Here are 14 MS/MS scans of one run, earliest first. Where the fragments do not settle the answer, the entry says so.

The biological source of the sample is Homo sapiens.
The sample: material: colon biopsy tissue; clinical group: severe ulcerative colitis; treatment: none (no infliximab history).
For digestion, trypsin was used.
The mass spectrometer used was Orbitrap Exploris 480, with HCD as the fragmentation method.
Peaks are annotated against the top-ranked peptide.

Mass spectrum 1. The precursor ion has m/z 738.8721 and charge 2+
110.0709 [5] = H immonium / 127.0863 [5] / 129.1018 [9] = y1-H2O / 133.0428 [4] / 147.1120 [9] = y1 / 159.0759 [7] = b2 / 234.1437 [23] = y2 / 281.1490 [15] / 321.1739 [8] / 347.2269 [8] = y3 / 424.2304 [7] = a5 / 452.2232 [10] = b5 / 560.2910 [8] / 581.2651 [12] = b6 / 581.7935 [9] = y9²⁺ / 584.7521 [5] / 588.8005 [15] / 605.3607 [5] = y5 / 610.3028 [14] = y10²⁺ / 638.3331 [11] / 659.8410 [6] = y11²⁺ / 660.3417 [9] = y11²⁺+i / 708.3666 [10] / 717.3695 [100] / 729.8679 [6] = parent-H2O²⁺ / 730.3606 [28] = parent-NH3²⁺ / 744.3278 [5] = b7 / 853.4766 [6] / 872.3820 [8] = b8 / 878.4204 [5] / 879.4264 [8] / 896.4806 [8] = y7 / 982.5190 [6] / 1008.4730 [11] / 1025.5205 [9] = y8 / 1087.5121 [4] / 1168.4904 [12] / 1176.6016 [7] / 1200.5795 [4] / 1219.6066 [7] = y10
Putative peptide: SAVGHEYQSK[+43.0058]LSK (prob. 0.90)
Modifications: carbamylation on K10 | Calculated mass: 1475.7369 Da | Mass error: -4.9 ppm | Share of listed intensity explained: 45% | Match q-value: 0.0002 | Measured neutral mass: 1475.730 Da

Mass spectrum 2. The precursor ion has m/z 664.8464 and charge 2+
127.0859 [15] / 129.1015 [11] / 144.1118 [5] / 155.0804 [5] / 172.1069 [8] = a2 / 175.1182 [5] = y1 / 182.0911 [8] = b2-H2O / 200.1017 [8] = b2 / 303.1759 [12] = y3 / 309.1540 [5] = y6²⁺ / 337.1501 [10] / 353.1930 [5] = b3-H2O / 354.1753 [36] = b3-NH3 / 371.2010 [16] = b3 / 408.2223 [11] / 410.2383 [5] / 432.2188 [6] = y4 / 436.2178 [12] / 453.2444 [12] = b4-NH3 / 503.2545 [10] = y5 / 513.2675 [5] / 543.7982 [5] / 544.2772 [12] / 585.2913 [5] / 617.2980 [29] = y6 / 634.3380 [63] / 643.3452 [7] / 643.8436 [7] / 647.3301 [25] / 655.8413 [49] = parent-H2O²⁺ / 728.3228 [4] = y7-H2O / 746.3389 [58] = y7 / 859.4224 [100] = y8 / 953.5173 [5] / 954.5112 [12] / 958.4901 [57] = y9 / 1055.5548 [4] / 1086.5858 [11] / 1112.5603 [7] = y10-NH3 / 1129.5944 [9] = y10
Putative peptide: QAK[+43.0058]VLENAEGAR (prob. 0.90)
Modifications: carbamylation on K3 | Calculated mass: 1327.6844 Da | Mass error: -4.6 ppm | Share of listed intensity explained: 66% | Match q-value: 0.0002 | Measured neutral mass: 1327.678 Da

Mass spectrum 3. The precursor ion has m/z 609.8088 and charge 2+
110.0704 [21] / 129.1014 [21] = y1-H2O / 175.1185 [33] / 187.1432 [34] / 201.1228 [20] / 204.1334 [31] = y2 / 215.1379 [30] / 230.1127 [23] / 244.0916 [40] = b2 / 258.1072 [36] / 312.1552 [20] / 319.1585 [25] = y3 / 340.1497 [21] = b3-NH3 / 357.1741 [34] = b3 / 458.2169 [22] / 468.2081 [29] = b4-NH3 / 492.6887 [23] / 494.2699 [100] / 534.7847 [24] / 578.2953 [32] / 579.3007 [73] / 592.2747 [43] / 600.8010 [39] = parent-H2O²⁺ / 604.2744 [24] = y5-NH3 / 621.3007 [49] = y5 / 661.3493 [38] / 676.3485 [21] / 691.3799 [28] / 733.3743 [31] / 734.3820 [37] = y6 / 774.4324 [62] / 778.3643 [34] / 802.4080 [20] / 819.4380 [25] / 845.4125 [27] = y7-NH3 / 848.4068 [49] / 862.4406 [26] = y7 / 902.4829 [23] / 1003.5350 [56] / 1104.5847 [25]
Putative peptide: QDIQIMK[+43.0058]DGK (prob. 0.90)
Modifications: carbamylation on K7 | Calculated mass: 1217.6074 Da | Mass error: -3.6 ppm | Share of listed intensity explained: 30% | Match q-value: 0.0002 | Measured neutral mass: 1217.603 Da

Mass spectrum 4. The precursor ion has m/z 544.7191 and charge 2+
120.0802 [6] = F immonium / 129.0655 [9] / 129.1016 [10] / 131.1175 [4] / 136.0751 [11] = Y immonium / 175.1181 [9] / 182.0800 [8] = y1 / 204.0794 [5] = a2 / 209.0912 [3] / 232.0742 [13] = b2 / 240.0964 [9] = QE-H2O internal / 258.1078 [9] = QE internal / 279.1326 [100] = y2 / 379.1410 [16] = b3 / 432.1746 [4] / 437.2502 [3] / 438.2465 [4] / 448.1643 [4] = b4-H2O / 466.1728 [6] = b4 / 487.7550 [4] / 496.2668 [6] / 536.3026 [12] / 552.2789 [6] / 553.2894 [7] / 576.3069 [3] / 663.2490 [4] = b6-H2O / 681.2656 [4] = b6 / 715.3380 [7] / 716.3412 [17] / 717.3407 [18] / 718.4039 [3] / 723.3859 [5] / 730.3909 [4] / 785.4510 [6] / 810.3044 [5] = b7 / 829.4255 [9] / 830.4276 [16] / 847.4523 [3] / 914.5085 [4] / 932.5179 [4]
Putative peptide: C[+57.0215]AFSSQEPY (prob. 0.99)
Modifications: carbamidomethylation on C1 | Calculated mass: 1087.4281 Da | Mass error: -4.1 ppm | Share of listed intensity explained: 53% | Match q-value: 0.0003 | Measured neutral mass: 1087.424 Da

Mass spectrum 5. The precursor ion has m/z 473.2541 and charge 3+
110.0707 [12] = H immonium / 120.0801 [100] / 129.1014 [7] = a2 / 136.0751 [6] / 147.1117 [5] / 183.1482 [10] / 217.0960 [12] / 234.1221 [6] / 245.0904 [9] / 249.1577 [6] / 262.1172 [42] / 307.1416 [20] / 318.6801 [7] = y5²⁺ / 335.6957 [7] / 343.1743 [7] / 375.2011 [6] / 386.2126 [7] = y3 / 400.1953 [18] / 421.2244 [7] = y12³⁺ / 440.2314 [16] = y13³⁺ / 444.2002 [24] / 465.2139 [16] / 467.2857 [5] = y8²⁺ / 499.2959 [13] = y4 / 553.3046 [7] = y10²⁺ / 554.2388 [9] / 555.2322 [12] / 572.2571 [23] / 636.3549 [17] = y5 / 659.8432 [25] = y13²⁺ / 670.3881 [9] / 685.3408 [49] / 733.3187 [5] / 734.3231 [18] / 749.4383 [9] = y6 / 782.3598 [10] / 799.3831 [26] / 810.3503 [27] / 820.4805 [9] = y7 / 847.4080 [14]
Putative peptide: VGS[-18.0106]SGDIALHINPR (prob. 0.40); VGSS[-18.0106]GDIALHINPR (prob. 0.40)
Localization is not certain.
Measured neutral mass: 1416.740 Da

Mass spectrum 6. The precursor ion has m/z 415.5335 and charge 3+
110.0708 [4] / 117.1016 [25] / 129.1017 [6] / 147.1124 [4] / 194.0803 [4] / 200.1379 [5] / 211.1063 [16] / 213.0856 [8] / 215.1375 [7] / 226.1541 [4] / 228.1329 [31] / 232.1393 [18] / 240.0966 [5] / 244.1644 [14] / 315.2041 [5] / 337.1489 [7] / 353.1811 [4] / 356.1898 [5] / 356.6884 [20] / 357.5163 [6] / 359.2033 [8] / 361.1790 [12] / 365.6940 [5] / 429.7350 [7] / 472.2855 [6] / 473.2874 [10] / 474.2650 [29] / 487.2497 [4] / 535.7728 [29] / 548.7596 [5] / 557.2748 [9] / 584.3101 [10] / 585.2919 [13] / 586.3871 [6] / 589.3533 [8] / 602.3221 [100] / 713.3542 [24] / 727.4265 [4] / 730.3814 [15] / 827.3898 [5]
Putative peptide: no reliable match
Measured neutral mass: 1243.579 Da

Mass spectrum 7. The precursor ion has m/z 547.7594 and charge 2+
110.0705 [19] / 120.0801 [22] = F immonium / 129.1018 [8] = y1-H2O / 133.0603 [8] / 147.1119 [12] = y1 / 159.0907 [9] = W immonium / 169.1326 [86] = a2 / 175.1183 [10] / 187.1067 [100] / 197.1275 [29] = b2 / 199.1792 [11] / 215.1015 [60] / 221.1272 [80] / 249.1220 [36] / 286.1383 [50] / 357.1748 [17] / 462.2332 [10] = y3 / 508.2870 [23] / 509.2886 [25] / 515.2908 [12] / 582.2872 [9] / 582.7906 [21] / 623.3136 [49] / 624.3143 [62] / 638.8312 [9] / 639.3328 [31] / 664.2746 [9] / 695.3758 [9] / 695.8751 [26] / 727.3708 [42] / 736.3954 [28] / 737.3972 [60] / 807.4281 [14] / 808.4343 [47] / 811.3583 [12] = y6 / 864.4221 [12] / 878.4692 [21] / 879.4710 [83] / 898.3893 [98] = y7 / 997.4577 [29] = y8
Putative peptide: PVSFSDWEK (prob. 0.99)
Modifications: none | Calculated mass: 1093.5080 Da | Mass error: -3.4 ppm | Share of listed intensity explained: 24% | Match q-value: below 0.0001 | Measured neutral mass: 1093.504 Da

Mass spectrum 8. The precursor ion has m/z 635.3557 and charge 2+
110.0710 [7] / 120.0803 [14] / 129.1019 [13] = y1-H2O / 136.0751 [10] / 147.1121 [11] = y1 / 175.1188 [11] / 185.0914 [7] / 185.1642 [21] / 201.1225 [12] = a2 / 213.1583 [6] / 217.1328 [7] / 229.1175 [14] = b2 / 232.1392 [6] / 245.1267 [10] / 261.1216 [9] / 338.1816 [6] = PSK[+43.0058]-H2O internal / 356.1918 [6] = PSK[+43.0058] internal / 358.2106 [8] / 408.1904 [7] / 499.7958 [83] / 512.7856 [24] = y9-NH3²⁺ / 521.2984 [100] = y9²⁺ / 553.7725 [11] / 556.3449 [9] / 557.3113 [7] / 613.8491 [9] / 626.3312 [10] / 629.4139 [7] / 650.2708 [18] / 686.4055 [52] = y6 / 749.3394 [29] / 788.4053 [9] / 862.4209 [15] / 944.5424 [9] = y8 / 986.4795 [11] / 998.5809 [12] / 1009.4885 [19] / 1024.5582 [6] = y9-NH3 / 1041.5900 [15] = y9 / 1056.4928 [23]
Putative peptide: IDPSK[+43.0058]PESILK (prob. 0.40)
Measured neutral mass: 1268.697 Da

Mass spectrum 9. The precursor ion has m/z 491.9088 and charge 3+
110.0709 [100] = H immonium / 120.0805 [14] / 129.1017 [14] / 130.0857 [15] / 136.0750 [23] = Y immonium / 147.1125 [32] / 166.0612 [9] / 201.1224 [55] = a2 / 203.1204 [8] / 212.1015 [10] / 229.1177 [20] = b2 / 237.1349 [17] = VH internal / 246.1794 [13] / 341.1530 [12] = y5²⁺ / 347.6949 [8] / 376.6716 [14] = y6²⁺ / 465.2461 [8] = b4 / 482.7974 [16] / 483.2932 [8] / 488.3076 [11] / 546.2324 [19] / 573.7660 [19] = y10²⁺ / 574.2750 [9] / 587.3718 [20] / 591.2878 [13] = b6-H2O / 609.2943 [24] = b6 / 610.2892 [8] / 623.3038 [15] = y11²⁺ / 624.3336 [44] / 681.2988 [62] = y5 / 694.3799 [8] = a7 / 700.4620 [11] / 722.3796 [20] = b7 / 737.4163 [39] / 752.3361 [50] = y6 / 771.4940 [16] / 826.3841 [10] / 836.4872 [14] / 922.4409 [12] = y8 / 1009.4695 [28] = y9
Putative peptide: DIVHSGLAYT[-18.0106]MER (prob. 0.60); DIVHSGLAYTME[-18.0106]R (prob. 0.25)
Localization is not certain.
Measured neutral mass: 1472.705 Da

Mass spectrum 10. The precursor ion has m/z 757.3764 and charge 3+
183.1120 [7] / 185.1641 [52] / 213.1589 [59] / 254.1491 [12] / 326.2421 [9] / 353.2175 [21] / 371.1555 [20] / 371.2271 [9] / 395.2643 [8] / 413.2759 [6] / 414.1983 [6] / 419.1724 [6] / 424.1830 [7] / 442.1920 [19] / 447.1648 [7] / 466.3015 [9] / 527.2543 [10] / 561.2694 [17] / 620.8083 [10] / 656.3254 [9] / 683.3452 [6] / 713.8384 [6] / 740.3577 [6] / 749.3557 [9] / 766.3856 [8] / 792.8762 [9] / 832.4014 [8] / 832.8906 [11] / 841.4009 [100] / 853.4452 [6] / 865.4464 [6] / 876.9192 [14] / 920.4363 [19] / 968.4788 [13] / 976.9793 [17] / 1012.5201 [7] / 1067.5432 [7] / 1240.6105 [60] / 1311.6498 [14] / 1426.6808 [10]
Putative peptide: not identified
Measured neutral mass: 2269.107 Da

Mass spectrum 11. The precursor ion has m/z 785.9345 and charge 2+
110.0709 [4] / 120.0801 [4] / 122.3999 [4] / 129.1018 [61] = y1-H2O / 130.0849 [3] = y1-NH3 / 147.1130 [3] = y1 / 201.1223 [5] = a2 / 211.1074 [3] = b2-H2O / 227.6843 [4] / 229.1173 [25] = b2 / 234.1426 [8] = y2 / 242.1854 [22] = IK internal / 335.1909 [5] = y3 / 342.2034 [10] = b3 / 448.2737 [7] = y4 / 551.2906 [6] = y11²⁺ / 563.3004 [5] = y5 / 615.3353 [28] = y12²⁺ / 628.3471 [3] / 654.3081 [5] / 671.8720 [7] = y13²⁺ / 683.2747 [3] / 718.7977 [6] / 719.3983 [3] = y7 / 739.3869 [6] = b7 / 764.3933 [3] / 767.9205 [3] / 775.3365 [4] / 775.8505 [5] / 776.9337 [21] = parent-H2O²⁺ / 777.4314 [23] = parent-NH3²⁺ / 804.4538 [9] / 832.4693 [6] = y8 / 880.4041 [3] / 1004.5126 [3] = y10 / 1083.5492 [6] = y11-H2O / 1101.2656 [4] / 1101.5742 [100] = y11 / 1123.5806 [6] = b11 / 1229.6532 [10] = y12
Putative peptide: EVIKPGDLGVDLTSK (prob. 0.99)
Modifications: none | Calculated mass: 1569.8614 Da | Mass error: -4.4 ppm | Share of listed intensity explained: 86% | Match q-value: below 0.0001 | Measured neutral mass: 1569.854 Da

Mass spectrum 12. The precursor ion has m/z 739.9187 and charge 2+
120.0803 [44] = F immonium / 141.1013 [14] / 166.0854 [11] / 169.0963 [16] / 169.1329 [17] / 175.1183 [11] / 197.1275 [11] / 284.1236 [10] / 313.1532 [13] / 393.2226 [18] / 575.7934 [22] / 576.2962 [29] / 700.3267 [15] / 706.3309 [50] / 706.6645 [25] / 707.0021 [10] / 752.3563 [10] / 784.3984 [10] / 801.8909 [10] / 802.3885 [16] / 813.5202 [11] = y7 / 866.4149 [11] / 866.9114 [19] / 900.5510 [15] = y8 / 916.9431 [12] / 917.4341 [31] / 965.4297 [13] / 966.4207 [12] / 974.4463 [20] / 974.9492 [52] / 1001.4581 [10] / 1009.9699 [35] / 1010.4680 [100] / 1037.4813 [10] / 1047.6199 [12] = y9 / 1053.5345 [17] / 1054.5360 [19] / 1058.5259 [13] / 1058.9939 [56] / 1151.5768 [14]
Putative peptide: LGNFFSPKVVSLK[+43.0058] (prob. 0.30); LGNFFSPK[+43.0058]VVSLK (prob. 0.05)
Localization is not certain.
Measured neutral mass: 1477.823 Da

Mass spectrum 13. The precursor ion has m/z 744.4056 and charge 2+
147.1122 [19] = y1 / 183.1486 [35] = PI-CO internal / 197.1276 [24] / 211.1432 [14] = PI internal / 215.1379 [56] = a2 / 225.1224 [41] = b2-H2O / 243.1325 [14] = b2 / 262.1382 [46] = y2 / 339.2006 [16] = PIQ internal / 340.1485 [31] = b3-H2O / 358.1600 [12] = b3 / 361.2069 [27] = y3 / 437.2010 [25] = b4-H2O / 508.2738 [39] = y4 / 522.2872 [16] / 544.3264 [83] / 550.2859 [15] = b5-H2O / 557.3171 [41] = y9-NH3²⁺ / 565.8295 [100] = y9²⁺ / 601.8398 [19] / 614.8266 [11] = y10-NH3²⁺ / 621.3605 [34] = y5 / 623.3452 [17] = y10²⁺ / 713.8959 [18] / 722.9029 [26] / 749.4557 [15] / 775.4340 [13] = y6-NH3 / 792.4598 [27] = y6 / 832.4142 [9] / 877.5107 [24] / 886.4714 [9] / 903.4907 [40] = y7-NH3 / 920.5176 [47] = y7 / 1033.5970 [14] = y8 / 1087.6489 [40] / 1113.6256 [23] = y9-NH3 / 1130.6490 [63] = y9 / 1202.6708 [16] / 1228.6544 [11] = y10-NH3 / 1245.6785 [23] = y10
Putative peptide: ELDPIQK[+43.0058]LFVDK (prob. 0.90)
Modifications: carbamylation on K7 | Calculated mass: 1486.8031 Da | Mass error: -4.4 ppm | Share of listed intensity explained: 74% | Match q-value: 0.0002 | Measured neutral mass: 1486.797 Da

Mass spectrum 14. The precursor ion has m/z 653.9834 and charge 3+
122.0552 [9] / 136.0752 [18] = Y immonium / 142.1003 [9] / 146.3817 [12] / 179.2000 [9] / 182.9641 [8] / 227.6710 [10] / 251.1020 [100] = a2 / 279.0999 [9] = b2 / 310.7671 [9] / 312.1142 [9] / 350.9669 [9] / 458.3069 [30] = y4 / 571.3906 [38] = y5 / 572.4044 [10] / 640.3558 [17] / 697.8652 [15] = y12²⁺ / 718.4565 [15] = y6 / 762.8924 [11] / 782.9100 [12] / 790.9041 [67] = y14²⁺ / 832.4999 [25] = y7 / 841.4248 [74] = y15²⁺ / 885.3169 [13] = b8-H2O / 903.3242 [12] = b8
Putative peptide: DYTGEDVTPQNFLAVLR and a sodium ion in place of a proton (+21.982 Da), position not fixed by the fragments (prob. 0.90)
Measured neutral mass: 1958.928 Da